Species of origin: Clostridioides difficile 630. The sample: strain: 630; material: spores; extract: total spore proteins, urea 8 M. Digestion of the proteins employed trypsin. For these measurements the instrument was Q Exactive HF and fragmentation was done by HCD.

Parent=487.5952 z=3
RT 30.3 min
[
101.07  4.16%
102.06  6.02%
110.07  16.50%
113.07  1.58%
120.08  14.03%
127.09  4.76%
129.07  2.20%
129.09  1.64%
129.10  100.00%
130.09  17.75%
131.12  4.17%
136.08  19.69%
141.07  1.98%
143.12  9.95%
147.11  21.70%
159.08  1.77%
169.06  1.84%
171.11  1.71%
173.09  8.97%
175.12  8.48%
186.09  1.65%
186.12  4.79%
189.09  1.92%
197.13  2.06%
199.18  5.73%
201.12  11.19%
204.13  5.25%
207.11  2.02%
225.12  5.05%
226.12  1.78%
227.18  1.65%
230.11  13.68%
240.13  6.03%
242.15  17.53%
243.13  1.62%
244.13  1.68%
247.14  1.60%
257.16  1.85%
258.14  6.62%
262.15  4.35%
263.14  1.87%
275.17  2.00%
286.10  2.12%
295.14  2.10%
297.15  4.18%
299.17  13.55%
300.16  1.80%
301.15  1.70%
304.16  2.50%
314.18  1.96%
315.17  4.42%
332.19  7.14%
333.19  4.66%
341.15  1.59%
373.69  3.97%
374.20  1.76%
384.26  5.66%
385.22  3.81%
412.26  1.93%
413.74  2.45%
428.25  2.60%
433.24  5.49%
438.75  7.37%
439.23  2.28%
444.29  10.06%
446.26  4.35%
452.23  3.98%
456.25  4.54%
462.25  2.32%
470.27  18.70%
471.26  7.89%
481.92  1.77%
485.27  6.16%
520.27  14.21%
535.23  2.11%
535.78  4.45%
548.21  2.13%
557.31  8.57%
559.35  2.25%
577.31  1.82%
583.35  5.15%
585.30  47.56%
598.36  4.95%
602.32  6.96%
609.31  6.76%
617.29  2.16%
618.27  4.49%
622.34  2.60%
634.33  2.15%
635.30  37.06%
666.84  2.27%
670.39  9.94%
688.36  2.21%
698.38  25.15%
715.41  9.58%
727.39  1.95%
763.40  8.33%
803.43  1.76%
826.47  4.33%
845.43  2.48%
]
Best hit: DLRAELKDSTGQK
Chance of being right: 0.99
Modifications: none
Calculated monoisotopic mass: 1459.7631 Da
Share of listed intensity explained: 56%
Backbone bonds with an ion: 10 of 12
From protein: DNA-directed RNA polymerase subunit beta' (rpoC, Q18CF3)
Protein's organism: Clostridioides difficile
Order taken from the database: D1-R3
Annotation: 147.11: y1, 275.17: y2, 332.19: y3, 433.24: y4, 520.27: y5, 635.30: y6, 763.40: y7, 438.75: y8++, 385.22: b3, 456.25: b4, 585.30: b5, 698.38: b6, 826.47: b7, 413.74: b7++, 471.26: b8++, 129.10: y1-H2O, 130.09: y1-NH3, 258.14: y2-NH3, 314.18: y3-H2O, 315.17: y3-NH3, 617.29: y6-H2O, 618.27: y6-NH3, 373.69: y7-NH3++, 439.23: b4-NH3, 462.25: b8-H2O++, 201.12: a2, 557.31: a5, 670.39: a6, 481.92: p-NH3+++, 470.27: LRAE internal, 101.07: immonium Q, 102.06: immonium E